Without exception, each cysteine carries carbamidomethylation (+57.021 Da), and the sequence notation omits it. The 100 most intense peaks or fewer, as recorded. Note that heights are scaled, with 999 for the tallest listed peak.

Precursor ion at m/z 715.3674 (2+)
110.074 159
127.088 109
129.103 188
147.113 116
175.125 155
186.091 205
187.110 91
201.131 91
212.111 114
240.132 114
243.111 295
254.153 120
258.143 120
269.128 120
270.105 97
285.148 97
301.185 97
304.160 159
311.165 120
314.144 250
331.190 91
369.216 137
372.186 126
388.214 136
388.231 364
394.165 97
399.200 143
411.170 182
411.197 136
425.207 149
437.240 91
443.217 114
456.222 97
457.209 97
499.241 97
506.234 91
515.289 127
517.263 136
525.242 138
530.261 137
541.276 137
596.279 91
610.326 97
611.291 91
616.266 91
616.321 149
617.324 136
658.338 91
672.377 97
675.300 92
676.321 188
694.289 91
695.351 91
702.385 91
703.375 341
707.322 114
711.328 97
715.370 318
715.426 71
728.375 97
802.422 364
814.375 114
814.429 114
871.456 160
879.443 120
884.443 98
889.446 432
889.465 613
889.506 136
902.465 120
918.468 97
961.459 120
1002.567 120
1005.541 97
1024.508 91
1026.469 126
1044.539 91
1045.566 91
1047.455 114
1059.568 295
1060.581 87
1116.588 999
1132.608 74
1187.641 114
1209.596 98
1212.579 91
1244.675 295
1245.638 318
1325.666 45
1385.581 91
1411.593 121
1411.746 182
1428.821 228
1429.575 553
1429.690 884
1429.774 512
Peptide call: NAGAGGLSVSVEGPSK
Reliability: 0.99
Runners-up: nothing close
Explained intensity: 33%; Backbone bonds with an ion: 12 of 15; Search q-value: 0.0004
Ion assignments:
ion	m/z
y1-18	129.103
y1	147.113
b3	243.111
internal-GLS	258.143
b4	314.144
y4	388.214
b6-17	411.170
y5-18	499.241
y5	517.263
b7	541.276
y6	616.321
y15^2+	658.338
y7	703.375
p^2+	715.370
y8	802.422
y9-18	871.456
y9	889.465
y10	1002.567
b12-18	1024.508
y11	1059.568
y12	1116.588
y13	1187.641

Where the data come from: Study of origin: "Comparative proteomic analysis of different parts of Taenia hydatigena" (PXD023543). Organism of origin: Taenia hydatigena. The study compares the proteomes of two parts of the larval cyst (Cysticercus tenuicollis) of the canine tapeworm Taenia hydatigena: the scolex (CS) and the cyst without the scolex (CWS). The cysts were collected from the mesentery of slaughtered sheep and profiled by label-free LC-MS/MS, with selected proteins validated by Western blotting. The digest was prepared with trypsin. The instrument was TripleTOF 5600.